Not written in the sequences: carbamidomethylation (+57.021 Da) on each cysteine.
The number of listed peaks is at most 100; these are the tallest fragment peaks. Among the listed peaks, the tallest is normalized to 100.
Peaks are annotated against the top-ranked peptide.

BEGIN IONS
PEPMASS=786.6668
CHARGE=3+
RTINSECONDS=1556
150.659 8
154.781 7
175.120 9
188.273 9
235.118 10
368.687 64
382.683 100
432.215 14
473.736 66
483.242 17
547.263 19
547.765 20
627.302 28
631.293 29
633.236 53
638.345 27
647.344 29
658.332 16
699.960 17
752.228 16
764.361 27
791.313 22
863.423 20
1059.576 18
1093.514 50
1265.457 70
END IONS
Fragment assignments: y1+ (175.120), y5+ (631.293), y6+ (791.313), y10+ (1265.457), y10++ (633.236), b6+ (627.302), b7+ (764.361), b7++ (382.683), b8+ (863.423), b8++ (432.215), b10+ (1093.514), b10++ (547.263), b9-H2O++ (473.736), b10++ M+1 (547.765)
Call: RVCPGGHVTEPCGCCPQCAR
Est. probability: 0.90
Chemical formula: C91H148N34O30S5; Calculated mass: 2356.9704 Da; Error: +3.5 ppm; Explained intensity: 69%; Backbone bonds with an ion: 7 of 19; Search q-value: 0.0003; Protein match: Cysteine-rich motor neuron 1 protein (LOC106613828, A0A1S3T5U8); Location: 84-103; Protein's organism: Salmo salar; Measured neutral mass: 2356.979 Da; Residues the ladder does not order: R1-G6, T9-E10, P11-C14, P16-A19

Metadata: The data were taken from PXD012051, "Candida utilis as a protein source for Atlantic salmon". The sample was prepared from Salmo salar. Experimental condition: material: blood plasma. The protease here was trypsin. MS/MS acquired on Q Exactive.